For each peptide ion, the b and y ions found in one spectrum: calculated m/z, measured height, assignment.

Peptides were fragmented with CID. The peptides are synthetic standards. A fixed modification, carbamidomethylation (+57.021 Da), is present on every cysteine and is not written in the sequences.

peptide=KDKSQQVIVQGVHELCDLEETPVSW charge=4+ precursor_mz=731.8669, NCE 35
205.097 1 y(1)
230.132 1 b(4)++
239.129 1 b(6)+++
244.129 1 b(2)
272.152 1 b(7)+++
292.129 55 y(2)
294.161 1 b(5)++
358.190 1 b(6)++
372.224 1 b(3)
385.556 2 b(10)+++
391.198 2 y(3)
404.563 1 b(11)+++
407.725 1 b(7)++
437.586 1 b(12)+++
459.256 1 b(4)
464.267 3 b(8)++
483.272 1 b(13)+++
488.250 100 y(4)
526.286 3 b(14)+++
563.981 5 b(15)+++
577.830 3 b(10)++
587.315 3 b(5)
589.298 34 y(5)
617.324 8 b(16)+++
655.875 38 b(12)++
693.362 19 b(18)+++
715.373 5 b(6)
718.341 16 y(6)
724.404 1 b(13)++
736.376 14 b(19)+++
788.926 3 b(14)++
807.859 46 y(13)++
845.423 23 b(22)+++
845.468 23 b(15)++
847.383 12 y(7)
857.393 2 y(14)++
894.446 2 y(23)+++
925.483 8 b(16)++
927.526 5 b(8)
932.788 4 y(24)+++
949.933 1 y(16)++
960.467 3 y(8)
982.997 28 b(17)++
999.467 2 y(17)++
1026.594 4 b(9)
1039.539 21 b(18)++
1075.494 1 y(9)
1104.060 6 b(19)++
1105.544 6 y(19)++
1154.653 1 b(10)
1168.581 11 b(20)++
1169.573 5 y(20)++
1211.674 3 b(11)
1219.105 21 b(21)++
1233.602 1 y(21)++
1235.525 1 y(10)
1267.631 1 b(22)++
1310.743 1 b(12)
1341.166 1 y(23)++
1348.609 1 y(11)
1360.682 1 b(24)++
1447.802 1 b(13)
1477.651 1 y(12)
1576.844 1 b(14)
1614.710 1 y(13)
1689.928 1 b(15)
1713.779 1 y(14)
1964.986 1 b(17)

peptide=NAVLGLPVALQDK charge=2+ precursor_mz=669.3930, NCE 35
262.140 2 y(2)
285.156 48 b(3)
337.198 1 y(6)++
385.724 1 y(7)++
390.198 6 y(3)
398.240 24 b(4)
442.266 1 y(8)++
455.261 8 b(5)
503.282 7 y(4)
527.319 2 y(10)++
568.345 53 b(6)
574.320 6 y(5)
576.853 21 y(11)++
612.372 1 y(12)++
764.466 5 b(8)
770.441 100 y(7)
835.504 4 b(9)
883.525 15 y(8)
940.546 98 y(9)
948.588 7 b(10)
1053.630 95 y(10)
1076.646 5 b(11)
1152.699 9 y(11)
1191.673 2 b(12)

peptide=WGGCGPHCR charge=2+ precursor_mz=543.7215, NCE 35
175.119 9 y(1)
244.108 8 b(2)
285.134 1 y(4)++
301.130 11 b(3)
313.645 4 y(5)++
335.150 51 y(2)
376.650 3 b(7)++
393.660 11 y(6)++
422.171 100 y(7)++
450.682 75 y(8)++
456.666 5 b(8)++
461.160 23 b(4)
472.209 13 y(3)
518.182 10 b(5)
569.261 28 y(4)
615.234 6 b(6)
626.283 61 y(5)
752.293 34 b(7)
786.313 18 y(6)
843.335 23 y(7)
900.356 27 y(8)
912.324 14 b(8)

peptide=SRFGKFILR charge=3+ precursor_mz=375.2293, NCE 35
144.605 1 y(2)++
175.119 16 y(1)
196.108 1 b(3)++
201.147 2 y(3)++
244.140 12 b(2)
274.681 42 y(4)++
288.203 91 y(2)
338.729 3 y(5)++
362.200 61 b(6)++
367.240 1 y(6)++
391.209 5 b(3)
401.287 100 y(3)
418.742 11 b(7)++
440.774 6 y(7)++
448.230 37 b(4)
475.285 3 b(8)++
518.824 1 y(8)++
548.355 67 y(4)
576.325 68 b(5)
676.450 1 y(5)
723.394 3 b(6)
733.472 1 y(6)
836.478 1 b(7)
880.540 1 y(7)